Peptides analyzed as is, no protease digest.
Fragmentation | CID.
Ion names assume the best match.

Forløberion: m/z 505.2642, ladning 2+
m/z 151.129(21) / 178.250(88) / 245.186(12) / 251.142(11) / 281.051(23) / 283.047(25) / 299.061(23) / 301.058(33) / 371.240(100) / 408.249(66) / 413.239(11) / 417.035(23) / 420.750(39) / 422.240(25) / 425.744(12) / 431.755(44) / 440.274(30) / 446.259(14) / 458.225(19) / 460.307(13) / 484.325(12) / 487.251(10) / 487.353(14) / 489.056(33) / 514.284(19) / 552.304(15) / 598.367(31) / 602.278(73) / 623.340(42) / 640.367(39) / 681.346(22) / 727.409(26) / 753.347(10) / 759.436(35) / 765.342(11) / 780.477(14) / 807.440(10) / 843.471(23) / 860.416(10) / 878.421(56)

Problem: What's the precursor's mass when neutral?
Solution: Applying (m/z − 1.00728) × 2 yields 1008.514 Da.

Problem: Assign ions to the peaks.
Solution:
- 245.186: y2 +LL
- 408.249: y3 +Y
- 552.304: y5 +GS
- 681.346: y6 +E
- 458.225: b4
- 602.278: b6 +GS
- 765.342: b7 +Y
- 878.421: b8 +L
- 860.416: b8-H2O

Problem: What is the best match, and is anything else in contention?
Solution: SLQEGSYLL (confidence 90%) or ATGLDGSYLL (confidence 10%)
Another sequence also explains some of the peaks.
Probable second peptide in the scan: GLLENIPRV (2+), giving y3 371.240, b4 413.239, y4 484.325, y5 598.367, b6 640.367, y6 727.409